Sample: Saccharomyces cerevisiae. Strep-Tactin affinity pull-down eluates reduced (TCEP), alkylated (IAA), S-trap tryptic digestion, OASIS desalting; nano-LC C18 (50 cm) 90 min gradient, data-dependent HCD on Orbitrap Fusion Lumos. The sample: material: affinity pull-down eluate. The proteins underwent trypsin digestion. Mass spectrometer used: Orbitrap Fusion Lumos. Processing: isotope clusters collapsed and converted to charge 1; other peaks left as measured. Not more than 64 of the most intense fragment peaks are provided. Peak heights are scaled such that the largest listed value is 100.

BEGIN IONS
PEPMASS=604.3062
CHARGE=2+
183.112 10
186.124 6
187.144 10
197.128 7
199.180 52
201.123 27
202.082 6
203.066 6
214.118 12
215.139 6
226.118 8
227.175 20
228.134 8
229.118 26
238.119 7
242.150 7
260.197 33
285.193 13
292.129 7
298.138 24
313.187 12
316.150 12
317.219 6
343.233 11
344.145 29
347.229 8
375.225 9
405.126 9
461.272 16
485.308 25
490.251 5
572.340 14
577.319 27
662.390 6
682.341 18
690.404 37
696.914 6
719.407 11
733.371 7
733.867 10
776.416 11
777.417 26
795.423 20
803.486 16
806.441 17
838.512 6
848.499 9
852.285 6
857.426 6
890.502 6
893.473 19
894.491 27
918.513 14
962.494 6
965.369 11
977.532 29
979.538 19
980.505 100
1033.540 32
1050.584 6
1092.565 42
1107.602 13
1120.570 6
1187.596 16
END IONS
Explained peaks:
mz,ion
260.20,y2
347.23,y3
405.13,b4
577.32,y5
690.40,y6
803.49,y7
918.51,y8
1033.54,y9
1120.57,y10
Potential peptides:
1) SSDDLLTESLK (confidence 0.99)
Modified residues: none
Elemental formula: C50H86N12O22
Theoretical neutral mass: 1206.5980 Da
Precursor error: -0.1 ppm
Explained intensity: 18%
Backbone bonds with an ion: 8 of 10
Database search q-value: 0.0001
Protein match: THO complex subunit THP2 (THP2, O13539)
Protein positions: 42-52
Protein's organism: Saccharomyces cerevisiae